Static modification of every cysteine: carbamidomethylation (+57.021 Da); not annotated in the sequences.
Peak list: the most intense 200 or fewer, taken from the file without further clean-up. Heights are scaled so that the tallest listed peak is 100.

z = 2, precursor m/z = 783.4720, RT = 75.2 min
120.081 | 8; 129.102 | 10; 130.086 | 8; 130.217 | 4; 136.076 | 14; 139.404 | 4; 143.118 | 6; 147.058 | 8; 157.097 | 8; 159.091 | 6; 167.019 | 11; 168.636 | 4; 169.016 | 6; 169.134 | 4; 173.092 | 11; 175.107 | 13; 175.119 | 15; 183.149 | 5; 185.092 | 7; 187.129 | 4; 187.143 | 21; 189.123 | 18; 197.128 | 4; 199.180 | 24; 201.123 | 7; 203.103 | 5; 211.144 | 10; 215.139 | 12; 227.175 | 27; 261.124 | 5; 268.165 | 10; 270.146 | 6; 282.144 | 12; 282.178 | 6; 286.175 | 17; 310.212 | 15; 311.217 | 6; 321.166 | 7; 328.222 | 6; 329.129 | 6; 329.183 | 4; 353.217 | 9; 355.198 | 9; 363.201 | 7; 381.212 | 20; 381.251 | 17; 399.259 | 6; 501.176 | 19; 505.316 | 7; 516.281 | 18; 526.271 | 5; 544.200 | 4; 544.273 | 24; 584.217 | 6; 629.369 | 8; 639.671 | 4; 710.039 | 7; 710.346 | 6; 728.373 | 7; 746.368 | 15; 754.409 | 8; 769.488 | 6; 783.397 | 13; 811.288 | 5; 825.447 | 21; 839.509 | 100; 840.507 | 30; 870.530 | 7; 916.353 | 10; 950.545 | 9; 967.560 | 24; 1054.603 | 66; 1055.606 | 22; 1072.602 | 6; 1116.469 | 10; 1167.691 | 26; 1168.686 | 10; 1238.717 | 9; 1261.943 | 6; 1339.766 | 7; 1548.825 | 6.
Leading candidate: LLTALSQPLAQALAR
Certainty: confident
Formula: C70H124N20O20
Calculated mass: 1564.9301 Da
Mass error: -0.4 ppm
Explained intensity: 47%
Backbone bonds with an ion: 8 of 14
Order not fixed by the main ion series: P8-L9, A10-A14
Annotation:
- 839.51: y8
- 1054.60: y10
- 840.51: y8 iso1
- 227.18: b2
- 1167.69: y11
- 199.18: a2
- 967.56: y9
- 1055.61: y10 iso1
- 381.25: b4-18
- 286.18: int. LTA
- 175.12: y1
- 310.21: b3-18
- 1168.69: y11 iso1
- 268.17: int. LTA-18
- 950.55: y9-17
- 1238.72: y12
- 629.37: y6
- 1339.77: y13
- 282.18: int. PLA
- 399.26: b4
- 311.22: b3-18 iso1
- 328.22: b3
- 329.18: int. LSQ

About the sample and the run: The peptides result from digestion with trypsin. The measurements used Q Exactive as the mass spectrometer and HCD for fragmentation.